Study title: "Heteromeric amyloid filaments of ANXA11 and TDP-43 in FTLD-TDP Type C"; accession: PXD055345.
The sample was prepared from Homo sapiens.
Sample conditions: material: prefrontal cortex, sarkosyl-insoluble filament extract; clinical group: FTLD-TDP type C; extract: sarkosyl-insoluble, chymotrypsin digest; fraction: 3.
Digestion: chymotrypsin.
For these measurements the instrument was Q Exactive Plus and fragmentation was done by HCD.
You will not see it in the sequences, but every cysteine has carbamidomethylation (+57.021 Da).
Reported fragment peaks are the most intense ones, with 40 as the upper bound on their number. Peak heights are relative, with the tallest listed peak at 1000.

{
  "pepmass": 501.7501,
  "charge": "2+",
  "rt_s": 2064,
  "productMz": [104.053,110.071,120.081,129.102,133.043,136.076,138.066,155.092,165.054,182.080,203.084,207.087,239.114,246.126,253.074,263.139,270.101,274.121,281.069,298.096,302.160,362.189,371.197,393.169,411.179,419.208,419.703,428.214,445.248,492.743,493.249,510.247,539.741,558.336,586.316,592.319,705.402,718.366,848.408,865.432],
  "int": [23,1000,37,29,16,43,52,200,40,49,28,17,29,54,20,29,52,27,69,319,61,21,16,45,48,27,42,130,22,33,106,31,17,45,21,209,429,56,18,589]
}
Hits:
1. HCIVGRNF (prob. 99%)
Calculated mass: 1001.4865 Da; Explained intensity: 75%; Cleavages seen: 6 of 7; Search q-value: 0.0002; Order taken from the database: G5-R6
Peak annotations:
imm H: 110.071
y(7): 865.432
y(6): 705.402
b(2): 298.096
y(5): 592.319
y(4): 493.249
internal-CI-CO: 246.126
a(2): 270.101
b(3): 411.179
b(3)-H2O: 393.169
imm F: 120.081
parent-H2O 2+: 492.743
b(4): 510.247
internal-CI: 274.121
b(7) 2+: 419.208
b(6) 2+: 362.189
y(7)-NH3: 848.408
imm C(cam): 133.043